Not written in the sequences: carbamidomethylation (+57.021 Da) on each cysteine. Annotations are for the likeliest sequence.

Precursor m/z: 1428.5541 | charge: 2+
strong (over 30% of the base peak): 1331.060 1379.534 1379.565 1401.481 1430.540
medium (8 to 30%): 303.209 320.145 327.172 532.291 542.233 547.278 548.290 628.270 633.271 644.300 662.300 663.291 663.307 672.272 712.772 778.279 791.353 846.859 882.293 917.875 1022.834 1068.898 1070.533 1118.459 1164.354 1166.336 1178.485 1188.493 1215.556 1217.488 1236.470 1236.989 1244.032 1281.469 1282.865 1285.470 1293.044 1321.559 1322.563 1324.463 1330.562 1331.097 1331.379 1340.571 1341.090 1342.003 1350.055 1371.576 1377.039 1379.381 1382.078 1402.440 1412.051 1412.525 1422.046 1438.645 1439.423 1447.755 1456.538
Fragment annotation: 303.209 -> y2, 547.278 -> y4, 644.300 -> y5-H2O, 662.300 -> y5, 791.353 -> y6, 1118.459 -> y9-H3PO4, 1215.556 -> b11, 1379.565 -> precursor-H3PO4 2+
Peptide: SSLPVTEDEKEEES(+79.97)S(+79.97)EEEDEDKR - 0.35 / S(+79.97)SLPVTEDEKEEESS(+79.97)EEEDEDKR - 0.25 / S(+79.97)SLPVTEDEKEEES(+79.97)SEEEDEDKR - 0.10 / S(+79.97)S(+79.97)LPVTEDEKEEESSEEEDEDKR - 0.05 / another sequence or form - 0.25
Precursor neutral mass: 2855.094 Da

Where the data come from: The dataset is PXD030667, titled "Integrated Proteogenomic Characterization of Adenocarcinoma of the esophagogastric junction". organism=Homo sapiens. Digested with trypsin. Instrument = autoflex.